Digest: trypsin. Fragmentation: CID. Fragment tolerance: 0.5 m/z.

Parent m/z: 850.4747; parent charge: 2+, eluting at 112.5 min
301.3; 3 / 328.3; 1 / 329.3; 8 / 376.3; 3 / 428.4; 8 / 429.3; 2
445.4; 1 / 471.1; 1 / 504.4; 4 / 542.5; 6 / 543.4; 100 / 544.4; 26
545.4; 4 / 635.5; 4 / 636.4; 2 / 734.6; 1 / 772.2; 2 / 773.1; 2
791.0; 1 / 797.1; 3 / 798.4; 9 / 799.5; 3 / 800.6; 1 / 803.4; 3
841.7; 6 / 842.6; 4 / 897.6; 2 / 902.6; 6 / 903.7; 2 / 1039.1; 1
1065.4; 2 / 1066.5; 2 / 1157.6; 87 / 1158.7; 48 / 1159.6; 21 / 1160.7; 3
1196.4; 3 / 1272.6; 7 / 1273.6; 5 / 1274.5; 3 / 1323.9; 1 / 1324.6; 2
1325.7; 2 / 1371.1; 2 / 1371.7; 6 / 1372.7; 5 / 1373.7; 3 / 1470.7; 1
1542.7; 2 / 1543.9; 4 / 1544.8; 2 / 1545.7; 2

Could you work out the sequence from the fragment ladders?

The precursor has m/z 850.4747 and charge 2+, which gives a neutral mass of 1698.935 Da.

y ladder from the C-terminus, baseline water + proton = 19.018:
y1 376.3: +357.3 = K(+229.16)
y2 504.4: +128.1 = Q
y3 635.5: +131.1 = M
y4 798.4: +162.9 = Y
y 1157.6: +359.2 = an unread stretch
y 1272.6: +115.0 = D
y 1371.7: +99.1 = V
Delta mass, final y ion to intact peptide (MH+): 328.2 = V with the terminal +229.16

b-ion series, N-terminus onward, starting at 1.007 (a proton):
b1 329.3: +328.3 = V with the terminal +229.16
b2 428.4: +99.1 = V
b3 543.4: +115.0 = D
b5 803.4: +260.0 = a gap, perhaps E + M, or F + L/I, or L/I + M(+15.99), or P + Y
b6 902.6: +99.2 = V
b7 1065.4: +162.8 = Y
b8 1196.4: +131.0 = M
From the final b ion to the whole peptide (MH+ minus water): 485.5 = a gap, perhaps K(+229.16) + Q

Partial sequence: (+229.16)-VVD{260.0}VYMQK(+229.16).

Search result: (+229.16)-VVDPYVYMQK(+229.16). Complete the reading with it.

The gap of 260.0 is PY, calculated 260.116.
Whole peptide: calculated 1698.942 Da, measured 1698.935.

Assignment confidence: high, 99%
Fragment ions: y1 = 376.3, y2 = 504.4, y3 = 635.5, y4 = 798.4, y7 = 1157.6, y8 = 1272.6, y9 = 1371.7, b1 = 329.3, b2 = 428.4, b3 = 543.4, b5 = 803.4, b6 = 902.6, b7 = 1065.4, b8 = 1196.4, a1 = 301.3, parent-H2O++ = 841.7, b2 isotope = 429.3, b3 isotope = 544.4, y3 isotope = 636.4, y4 isotope = 799.5, b6 isotope = 903.7, b7 isotope = 1066.5, y7 isotope = 1158.7, y8 isotope = 1273.6, y9 isotope = 1372.7